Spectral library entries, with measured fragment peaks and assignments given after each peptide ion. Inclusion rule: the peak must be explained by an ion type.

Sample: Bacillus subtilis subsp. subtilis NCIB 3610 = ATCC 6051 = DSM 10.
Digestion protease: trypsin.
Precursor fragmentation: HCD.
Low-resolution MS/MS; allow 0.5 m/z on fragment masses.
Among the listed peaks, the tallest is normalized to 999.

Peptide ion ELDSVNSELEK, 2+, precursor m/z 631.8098
215.15 999 a2
225.16 421 b2-H2O
243.16 165 b2
258.14 144 y2-H2O
276.13 197 y2
330.15 42 a3
340.15 261 b3-H2O
358.11 38 b3
389.17 250 y3
390.24 32 y3 isotope
427.17 302 b4-H2O
428.19 32 b4-H2O isotope
444.13 89 y8-H2O^2
445.09 45 b4
500.14 63 y4-H2O
518.26 113 y4
526.13 38 b5-H2O
605.21 302 y5
606.23 63 y5 isotope
702.25 166 y6-NH3
719.27 831 y6
720.24 235 y6 isotope
818.32 274 y7
819.49 67 y7 isotope
888.31 32 y8-NH3
905.42 300 y8
906.39 93 y8 isotope
1002.36 49 y9-H2O
1003.41 50 y9-NH3
1020.42 539 y9
1021.54 203 y9 isotope
ID confidence: high, 99%

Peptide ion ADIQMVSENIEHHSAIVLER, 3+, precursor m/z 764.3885
300.15 287 b3
417.15 160 y3
428.20 231 b4
462.88 139 y8^2
516.24 183 y4
559.18 172 b5
629.43 120 y5
709.86 471 y12^2
774.34 188 y13^2
787.36 367 y7
788.41 158 y7 isotope
817.73 999 y14^2
888.36 124 b16^2
924.36 725 y8
925.46 312 y8 isotope
932.66 567 y16^2
988.34 252 b9
1061.46 246 y9
1062.47 207 y9 isotope
1190.69 201 y10
ID confidence: high, 99%

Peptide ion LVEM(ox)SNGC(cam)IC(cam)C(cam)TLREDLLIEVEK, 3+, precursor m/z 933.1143
213.10 999 b2
259.11 534 y2-NH3
276.11 515 y2
342.22 469 b3
375.14 523 y3
376.17 189 y3 isotope
471.16 132 b4-H2O
489.13 163 b4
504.26 503 y4
505.21 138 y4 isotope
622.32 159 y10^2
729.84 272 y12^2
809.39 184 y13^2
843.38 198 y7
844.57 132 y7 isotope
889.70 698 y14^2
946.12 391 y15^2
1111.74 320 y18^2
1155.33 591 y19^2
ID confidence: high, 99%

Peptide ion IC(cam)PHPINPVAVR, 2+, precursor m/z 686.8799
246.03 41 a2
274.21 145 y2 or b2
345.17 36 y3
433.35 57 y8^2
444.23 85 y4
480.22 85 a4
501.88 170 y9^2
508.21 59 b4
541.24 118 y5
550.50 182 y10^2 or b10^2
630.41 68 y11^2
655.16 118 y6
656.27 48 y6 isotope
677.69 123 precursor-H2O^2
768.38 56 y7
865.44 999 y8
866.51 352 y8 isotope
929.38 37 b8
1002.44 79 y9
1099.60 249 y10 or b10
ID confidence: high, 99%

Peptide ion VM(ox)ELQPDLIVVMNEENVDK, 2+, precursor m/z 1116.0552
244.18 61 y2-H2O
247.00 643 b2
261.96 72 y2
358.07 89 b3-H2O
376.15 999 b3
377.12 222 b3 isotope
461.11 194 a4
475.17 121 y4
489.20 397 b4
490.20 157 b4 isotope
586.22 77 y5-H2O
604.16 67 y5
617.16 247 b5
618.17 92 b5 isotope
733.26 72 y6
847.34 111 y7
978.35 178 y8
1077.41 150 y9
1176.52 146 y10
ID confidence: high, 99%